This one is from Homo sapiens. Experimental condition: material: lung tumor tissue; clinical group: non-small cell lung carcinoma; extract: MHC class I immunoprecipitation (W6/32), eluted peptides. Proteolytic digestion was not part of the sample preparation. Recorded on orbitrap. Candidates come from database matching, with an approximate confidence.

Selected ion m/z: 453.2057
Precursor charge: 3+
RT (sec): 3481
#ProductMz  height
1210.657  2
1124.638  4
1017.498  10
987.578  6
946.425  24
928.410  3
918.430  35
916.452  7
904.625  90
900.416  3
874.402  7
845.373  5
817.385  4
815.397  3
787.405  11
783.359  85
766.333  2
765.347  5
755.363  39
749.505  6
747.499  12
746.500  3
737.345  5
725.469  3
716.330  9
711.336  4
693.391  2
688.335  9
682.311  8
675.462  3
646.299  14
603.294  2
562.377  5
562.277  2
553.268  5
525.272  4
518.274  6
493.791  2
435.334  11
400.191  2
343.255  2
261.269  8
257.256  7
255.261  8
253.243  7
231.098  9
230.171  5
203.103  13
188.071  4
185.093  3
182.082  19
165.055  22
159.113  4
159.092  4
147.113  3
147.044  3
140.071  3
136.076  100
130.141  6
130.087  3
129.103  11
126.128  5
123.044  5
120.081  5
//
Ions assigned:
mz,ion
182.08,y1
231.10,b2
646.30,b5
783.36,b6
946.43,b7
765.35,b6-H2O
766.33,b6-NH3
928.41,b7-H2O
203.10,a2
755.36,a6
918.43,a7
553.27,MQRH internal
136.08,immonium Y
Peptide call: TEMQRHYVMY (secure, 98%)
Molecular formula: C59H88N16O17S2; Error: -0.2 ppm; Explained intensity: 49%; Backbone bonds with an ion: 5 of 9; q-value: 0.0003; Residues the ladder does not order: T1-E2, M3-R5, V8-M9